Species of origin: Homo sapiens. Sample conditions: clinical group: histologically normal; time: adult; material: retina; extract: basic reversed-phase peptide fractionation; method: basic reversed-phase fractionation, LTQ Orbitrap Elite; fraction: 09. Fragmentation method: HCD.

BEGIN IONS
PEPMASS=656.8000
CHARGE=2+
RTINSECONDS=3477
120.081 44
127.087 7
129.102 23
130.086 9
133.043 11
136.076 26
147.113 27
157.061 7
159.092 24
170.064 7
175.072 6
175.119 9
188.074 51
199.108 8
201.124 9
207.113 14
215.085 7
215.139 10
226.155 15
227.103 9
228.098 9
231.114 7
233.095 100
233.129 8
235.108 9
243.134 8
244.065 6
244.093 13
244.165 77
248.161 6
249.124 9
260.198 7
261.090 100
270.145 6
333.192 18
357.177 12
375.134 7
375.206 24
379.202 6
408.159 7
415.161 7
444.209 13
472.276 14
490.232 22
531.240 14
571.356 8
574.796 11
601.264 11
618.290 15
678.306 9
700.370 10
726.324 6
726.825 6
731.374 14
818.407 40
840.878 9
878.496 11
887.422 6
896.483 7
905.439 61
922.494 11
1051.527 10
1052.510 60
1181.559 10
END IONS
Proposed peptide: MEFSSLQDMPK
Match confidence: 99%
Mass error: +1.2 ppm
Matched intensity: 66%
Backbone bonds with an ion: 10 of 10
Neutral mass: 1311.585 Da
Residues the ladder does not order: none
Interpreted peaks: 120.081 is imm(F); 129.102 is y1-H2O; 130.086 is y1-NH3; 147.113 is y1; 157.061 is internal-SS-H2O; 175.072 is internal-SS; 201.124 is internal-SL; 207.113 is internal-FS-CO; 226.155 is y2-H2O; 233.095 is a2; 235.108 is internal-FS; 244.093 is internal-QD; 244.165 is y2; 261.090 is b2; 357.177 is internal-LQD; 375.134 is internal-QDM; 375.206 is y3; 408.159 is b3; 444.209 is internal-SLQD; 490.232 is y4; 601.264 is y5-NH3; 618.290 is y5; 731.374 is y6; 818.407 is y7; 887.422 is y8-H2O; 905.439 is y8; 1052.510 is y9; 1181.559 is y10